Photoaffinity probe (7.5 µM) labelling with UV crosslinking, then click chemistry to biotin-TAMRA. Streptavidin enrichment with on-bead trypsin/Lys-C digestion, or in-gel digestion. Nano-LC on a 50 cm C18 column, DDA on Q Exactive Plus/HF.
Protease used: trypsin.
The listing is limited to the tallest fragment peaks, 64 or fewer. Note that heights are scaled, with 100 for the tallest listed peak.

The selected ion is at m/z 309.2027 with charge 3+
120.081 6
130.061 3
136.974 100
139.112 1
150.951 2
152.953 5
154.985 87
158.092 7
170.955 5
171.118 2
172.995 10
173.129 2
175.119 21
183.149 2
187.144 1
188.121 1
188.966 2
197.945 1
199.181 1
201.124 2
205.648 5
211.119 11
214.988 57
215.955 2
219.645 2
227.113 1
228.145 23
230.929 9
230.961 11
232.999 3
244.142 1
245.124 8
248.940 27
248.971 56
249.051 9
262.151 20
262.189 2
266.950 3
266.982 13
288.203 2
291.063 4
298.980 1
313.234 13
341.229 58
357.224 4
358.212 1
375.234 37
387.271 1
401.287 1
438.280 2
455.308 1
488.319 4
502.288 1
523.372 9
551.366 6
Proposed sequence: ARLPIISR
Certainty: 99%
Other candidates: none
Chemical formula: C41H76N14O10
Theoretical neutral mass: 924.5869 Da
Precursor mass error: -0.7 ppm
Bond coverage: 6 of 7
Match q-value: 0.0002
Precursor neutral mass: 924.586 Da
Order not fixed by the main ion series: A1-R2
Fragment annotation: 158.092 = y1-NH3 | 171.118 = b3++ | 175.119 = y1 | 188.121 = y3++ | 211.119 = b2-NH3 | 219.645 = b4++ | 228.145 = b2 | 244.142 = y2-H2O | 245.124 = y2-NH3 | 262.151 = y2 | 313.234 = a3 | 341.229 = b3 | 357.224 = y3-H2O | 358.212 = y3-NH3 | 375.234 = y3 | 438.280 = b4 | 488.319 = y4 | 523.372 = a5 | 551.366 = b5